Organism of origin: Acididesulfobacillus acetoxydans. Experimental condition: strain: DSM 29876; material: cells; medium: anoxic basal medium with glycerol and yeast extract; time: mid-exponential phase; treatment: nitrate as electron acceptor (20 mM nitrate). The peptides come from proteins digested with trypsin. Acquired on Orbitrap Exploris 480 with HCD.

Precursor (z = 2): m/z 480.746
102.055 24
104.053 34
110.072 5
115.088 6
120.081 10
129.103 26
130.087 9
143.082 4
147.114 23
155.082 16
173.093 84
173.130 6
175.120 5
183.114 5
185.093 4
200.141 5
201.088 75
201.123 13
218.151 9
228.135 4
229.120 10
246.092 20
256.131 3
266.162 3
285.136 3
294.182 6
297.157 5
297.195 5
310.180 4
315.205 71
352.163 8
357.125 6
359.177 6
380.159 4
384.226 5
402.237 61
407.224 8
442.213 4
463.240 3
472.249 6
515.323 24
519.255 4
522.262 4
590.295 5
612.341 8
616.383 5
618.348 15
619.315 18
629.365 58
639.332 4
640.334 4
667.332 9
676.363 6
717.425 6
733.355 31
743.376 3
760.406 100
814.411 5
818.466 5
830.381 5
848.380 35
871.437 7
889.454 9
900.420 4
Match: AEMNISPAK, probability 99%
PTMs: none; Formula: C40H69N11O14S; Calculated mass: 959.4746 Da; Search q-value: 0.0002; Taxon: Acididesulfobacillus acetoxydans
Assignments: y7 = 760.406 | a2 = 173.093 | b2 = 201.088 | y3 = 315.205 | y4 = 402.237 | y6 = 629.365 | imm(M) = 104.053 | y1-H2O = 129.103 | imm(E) = 102.055 | y5 = 515.323 | y1 = 147.114 | int. MN = 246.092 | y2-NH3 = 201.123 | y8 = 889.454 | y1-NH3 = 130.087 | y2 = 218.151 | y6-NH3 = 612.341 | y8-H2O = 871.437 | int. MNI = 359.177 | y2-H2O = 200.141 | y3-H2O = 297.195 | y4-H2O = 384.226 | int. SP = 185.093 | int. NI = 228.135 | y7-NH3 = 743.376 | int. SPA = 256.131